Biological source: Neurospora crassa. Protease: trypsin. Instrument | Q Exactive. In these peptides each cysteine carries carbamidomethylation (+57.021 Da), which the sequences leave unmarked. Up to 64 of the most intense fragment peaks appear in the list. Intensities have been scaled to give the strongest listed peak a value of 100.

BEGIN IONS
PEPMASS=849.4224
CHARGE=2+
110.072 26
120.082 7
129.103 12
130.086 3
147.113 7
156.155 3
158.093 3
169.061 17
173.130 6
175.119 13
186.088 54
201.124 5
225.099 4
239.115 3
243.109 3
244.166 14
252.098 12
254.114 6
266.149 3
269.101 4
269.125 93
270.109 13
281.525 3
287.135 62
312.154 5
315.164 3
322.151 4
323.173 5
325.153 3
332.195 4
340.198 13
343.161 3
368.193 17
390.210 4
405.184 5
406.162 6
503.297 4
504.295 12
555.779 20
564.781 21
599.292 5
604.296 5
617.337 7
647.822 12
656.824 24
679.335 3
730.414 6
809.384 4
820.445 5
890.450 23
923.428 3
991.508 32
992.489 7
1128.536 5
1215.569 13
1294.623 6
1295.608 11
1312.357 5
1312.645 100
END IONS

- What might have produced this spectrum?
  GQTVPSHTCLNLTNR - 0.99

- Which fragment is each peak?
  110.072 is H immonium, 158.093 is a2, 169.061 is b2-NH3, 173.130 is internal TV-CO, 175.119 is y1, 186.088 is b2, 201.124 is internal TV, 225.099 is internal SH, 239.115 is internal HT, 269.125 is b3-H2O, 270.109 is b3-NH3, 287.135 is b3, 322.151 is internal PSH, 368.193 is b4-H2O, 390.210 is y3, 503.297 is y4, 555.779 is y9-H2O²⁺, 564.781 is y9²⁺, 599.292 is y10-H2O²⁺, 617.337 is y5, 647.822 is y11-H2O²⁺, 656.824 is y11²⁺, 730.414 is y6, 890.450 is y7, 991.508 is y8, 1294.623 is y11-H2O, 1295.608 is y11-NH3, 1312.645 is y11